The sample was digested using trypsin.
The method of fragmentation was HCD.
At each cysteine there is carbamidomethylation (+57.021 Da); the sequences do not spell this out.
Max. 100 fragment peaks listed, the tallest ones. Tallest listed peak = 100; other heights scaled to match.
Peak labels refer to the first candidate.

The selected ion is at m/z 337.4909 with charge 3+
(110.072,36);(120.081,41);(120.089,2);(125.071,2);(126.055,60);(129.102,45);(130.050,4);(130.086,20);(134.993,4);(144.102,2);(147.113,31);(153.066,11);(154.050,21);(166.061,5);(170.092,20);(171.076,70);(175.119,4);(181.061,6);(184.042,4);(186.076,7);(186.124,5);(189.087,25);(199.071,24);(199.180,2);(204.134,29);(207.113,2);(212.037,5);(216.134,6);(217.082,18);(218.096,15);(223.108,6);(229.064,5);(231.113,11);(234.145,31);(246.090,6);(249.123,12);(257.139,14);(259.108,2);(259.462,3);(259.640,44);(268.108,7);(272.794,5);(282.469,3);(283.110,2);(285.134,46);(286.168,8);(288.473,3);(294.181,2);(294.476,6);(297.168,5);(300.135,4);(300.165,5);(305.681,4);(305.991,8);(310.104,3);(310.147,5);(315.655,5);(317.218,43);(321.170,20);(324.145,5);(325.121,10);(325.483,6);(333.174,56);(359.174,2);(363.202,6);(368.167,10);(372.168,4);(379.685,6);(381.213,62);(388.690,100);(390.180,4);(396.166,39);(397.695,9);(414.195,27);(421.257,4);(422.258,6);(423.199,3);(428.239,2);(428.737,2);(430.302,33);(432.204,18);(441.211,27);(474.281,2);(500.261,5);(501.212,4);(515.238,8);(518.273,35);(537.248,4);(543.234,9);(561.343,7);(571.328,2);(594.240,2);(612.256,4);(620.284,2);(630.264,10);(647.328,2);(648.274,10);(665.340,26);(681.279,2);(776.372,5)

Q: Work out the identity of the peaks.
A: y1 +K = 147.113, y2 +S = 234.145, y3 +F = 381.213, y4 +H = 518.273, y4++ = 259.640, y5 +F = 665.340, y5++ = 333.174, y6++ +E = 397.695, y7++ +S = 441.211, y7+++ = 294.476, b2 +ES = 217.082, y1-H2O = 129.102, y1-NH3 = 130.086, y2-H2O = 216.134, y3-H2O = 363.202, y4-H2O = 500.261, y5-H2O = 647.328, y6-H2O = 776.372, y6-H2O++ = 388.690, y7-H2O++ = 432.204, b2-H2O = 199.071, a2 = 189.087, int. FH-CO = 257.139, int. FH = 285.134, int. HFS = 372.168, int. SEFH = 501.212, imm(H) = 110.072, imm(F) = 120.081

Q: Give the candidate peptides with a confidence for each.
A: ESEFHFSK (99%)